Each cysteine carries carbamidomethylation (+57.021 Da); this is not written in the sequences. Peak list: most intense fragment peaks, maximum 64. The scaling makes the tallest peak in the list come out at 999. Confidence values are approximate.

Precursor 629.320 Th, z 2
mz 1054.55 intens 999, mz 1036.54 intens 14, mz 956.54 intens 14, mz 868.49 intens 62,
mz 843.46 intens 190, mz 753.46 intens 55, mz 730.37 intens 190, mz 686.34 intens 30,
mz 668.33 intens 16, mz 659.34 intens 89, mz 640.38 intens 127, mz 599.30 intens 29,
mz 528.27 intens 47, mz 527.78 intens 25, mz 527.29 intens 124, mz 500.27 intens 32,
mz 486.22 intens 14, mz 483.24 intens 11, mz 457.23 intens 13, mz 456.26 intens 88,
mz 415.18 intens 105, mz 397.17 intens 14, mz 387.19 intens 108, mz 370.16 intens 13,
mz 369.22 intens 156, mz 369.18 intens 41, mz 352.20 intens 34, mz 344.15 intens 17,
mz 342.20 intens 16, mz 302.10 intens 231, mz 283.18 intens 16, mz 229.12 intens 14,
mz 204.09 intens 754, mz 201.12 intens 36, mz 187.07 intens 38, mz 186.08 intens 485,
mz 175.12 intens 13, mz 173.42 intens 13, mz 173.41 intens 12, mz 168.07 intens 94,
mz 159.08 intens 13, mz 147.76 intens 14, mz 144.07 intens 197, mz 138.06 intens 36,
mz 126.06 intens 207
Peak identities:
- y1 +R, 175.12
- y3 +PP, 369.22
- y4 +S[HexNAc], 659.34
- y5 +A, 730.37
- y6 +L, 843.46
- y7 +I, 956.54
- b2 +AD, 187.07
- b3 +D, 302.10
- b4 +I, 415.18
- b5 +L, 528.27
- b6 +A, 599.30
- y3-17, 352.20
- b4-18, 397.17
- a2, 159.08
- a4, 387.19
- a5, 500.27
- internal DI-28, 201.12
- internal DI, 229.12
- internal DIL, 342.20
- internal DDI, 344.15
- internal DDIL, 457.23
Proposed peptides: {"ADDILAS[HexNAc]PPR": "strong, 90%"}
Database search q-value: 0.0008
Organism: Homo sapiens
Measured neutral mass: 1256.625 Da
Order not fixed by the main ion series: A1-D2

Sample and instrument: Sample source (organism): Homo sapiens. The study probes the ovarian cancer O-glycoproteome for Tn-carrying glycopeptides that bind the dendritic cell lectin MGL, using lectin weak affinity chromatography with MGL or VVA on glycoengineered ovarian cancer cells (COSMC knockout SimpleCells) and tumor tissues. These runs are VVA-enriched glycopeptides from total cell lysate or secretome of two ovarian cancer cell lines. Sample conditions: strain: OVCAR-3; material: secretome (conditioned culture medium); genotype: COSMC knockout (SimpleCell); medium: RPMI 1640 with 10% fetal calf serum; health: ovarian cancer; extract: VVA lectin weak affinity chromatography Tn-glycopeptide enrichment. Proteolysis: trypsin. Recorded with HCD fragmentation (instrument: Orbitrap Fusion).